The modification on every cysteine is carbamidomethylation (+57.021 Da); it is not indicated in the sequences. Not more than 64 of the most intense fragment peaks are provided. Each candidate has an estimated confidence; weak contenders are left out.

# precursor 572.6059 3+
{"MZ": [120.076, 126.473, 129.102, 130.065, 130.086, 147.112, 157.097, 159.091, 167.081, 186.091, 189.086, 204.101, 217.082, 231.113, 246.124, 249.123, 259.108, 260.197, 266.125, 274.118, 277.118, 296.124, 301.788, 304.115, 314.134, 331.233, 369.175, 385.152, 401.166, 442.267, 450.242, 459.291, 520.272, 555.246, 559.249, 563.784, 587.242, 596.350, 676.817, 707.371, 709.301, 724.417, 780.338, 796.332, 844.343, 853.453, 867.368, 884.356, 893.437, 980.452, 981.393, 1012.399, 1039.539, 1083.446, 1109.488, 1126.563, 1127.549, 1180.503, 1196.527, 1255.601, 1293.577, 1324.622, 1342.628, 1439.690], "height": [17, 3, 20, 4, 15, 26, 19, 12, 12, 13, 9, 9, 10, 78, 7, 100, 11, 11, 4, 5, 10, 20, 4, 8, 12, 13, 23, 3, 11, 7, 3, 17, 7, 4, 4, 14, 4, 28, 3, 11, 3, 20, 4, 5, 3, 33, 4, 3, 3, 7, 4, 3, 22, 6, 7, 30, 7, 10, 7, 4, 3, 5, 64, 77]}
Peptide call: EFPSESWEQHQALK [99%]
Molecular formula: C77H110N20O25; Calculated monoisotopic mass: 1714.7951 Da; Error: +0.4 ppm; Matched intensity: 69%; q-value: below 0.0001; Source protein: Alpha-mannosidase (SMACR_00353, A0A8S8ZHH8); Location: 225-238; Neutral mass: 1714.796 Da
Interpreted peaks: a2 at 249.12, y12 at 1439.69, y11 at 1342.63, y7 at 853.45, y9 at 1126.56, y5 at 596.35, y1 at 147.11, y8 at 1039.54, int. PSE-H2O at 296.12, y6 at 724.42, y1-H2O at 129.10, y4 at 459.29, y1-NH3 at 130.09, y9++ at 563.78, y3 at 331.23, int. PSE at 314.13, imm. W at 159.09, b2-H2O at 259.11, y2 at 260.20, int. PSES at 401.17, b2 at 277.12, int. SE at 217.08, int. SE-CO at 189.09, int. SES at 304.12, y8++ at 520.27, int. SW-CO at 246.12, y4-NH3 at 442.27, y11-H2O at 1324.62, int. SW at 274.12, int. QH at 266.13, y10 at 1255.60, int. PSESW at 587.24, int. HQAL at 450.24

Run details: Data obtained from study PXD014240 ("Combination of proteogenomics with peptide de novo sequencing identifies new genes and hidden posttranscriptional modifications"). Sample species: Sordaria macrospora. The sample: strain: R19027 (wild type); genotype: wild type; genome: PRJNA391581; material: mycelium; time: 7 days; medium: BMM liquid medium; method: trypsin digestion, pH 8. The proteins underwent trypsin digestion.